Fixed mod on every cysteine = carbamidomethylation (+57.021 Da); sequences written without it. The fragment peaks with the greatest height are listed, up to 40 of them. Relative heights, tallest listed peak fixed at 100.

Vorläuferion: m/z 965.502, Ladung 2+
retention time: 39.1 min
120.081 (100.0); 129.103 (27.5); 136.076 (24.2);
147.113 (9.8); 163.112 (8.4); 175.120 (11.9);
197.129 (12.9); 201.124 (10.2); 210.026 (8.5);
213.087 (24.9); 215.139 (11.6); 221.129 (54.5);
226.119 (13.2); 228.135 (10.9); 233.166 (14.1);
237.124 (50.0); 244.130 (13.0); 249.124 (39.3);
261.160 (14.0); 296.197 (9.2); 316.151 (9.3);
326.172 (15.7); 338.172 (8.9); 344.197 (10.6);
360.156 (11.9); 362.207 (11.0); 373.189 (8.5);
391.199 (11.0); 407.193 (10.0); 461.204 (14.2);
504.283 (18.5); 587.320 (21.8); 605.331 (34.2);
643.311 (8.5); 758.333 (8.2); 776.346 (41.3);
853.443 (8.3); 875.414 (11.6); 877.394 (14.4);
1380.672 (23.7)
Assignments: 237.124 y2+, 338.172 y3+, 244.130 b2+, 391.199 b3+, 504.283 b4+, 605.331 b5+, 1380.672 b12+, 226.119 b2-H2O+, 373.189 b3-H2O+, 587.320 b5-H2O+, 316.151 internal-SLD, 344.197 internal-FLT-H2O, 360.156 internal-PDF, 362.207 internal-FLT, 461.204 internal-TPDF, 120.081 imm(F)
First choice: DKFLTPDFTSLDVLTFA - 90%
Elemental formula: C91H136N18O28; Monoisotopic mass: 1928.9771 Da; Bonds covered: 7 of 16; Source protein: Dipeptidyl peptidase 3 (DPP3, Q9NY33); Measured neutral mass: 1928.989 Da; Order not fixed by the main ion series: D1-K2, P6-D12, V13-L14, F16-A17

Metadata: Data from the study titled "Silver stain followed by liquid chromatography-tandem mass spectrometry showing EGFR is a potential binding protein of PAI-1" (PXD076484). Source species: Homo sapiens. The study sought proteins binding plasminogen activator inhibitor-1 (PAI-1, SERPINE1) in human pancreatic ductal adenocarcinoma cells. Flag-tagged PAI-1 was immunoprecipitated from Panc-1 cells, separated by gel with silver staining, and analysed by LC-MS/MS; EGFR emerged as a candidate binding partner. Sample details: strain: Panc-1; material: pancreatic ductal adenocarcinoma cells; treatment: pull-down with bait Flag-PAI-1; extract: anti-Flag immunoprecipitate. Proteins were proteolysed with trypsin. Instrument and fragmentation method: Q Exactive Plus, HCD.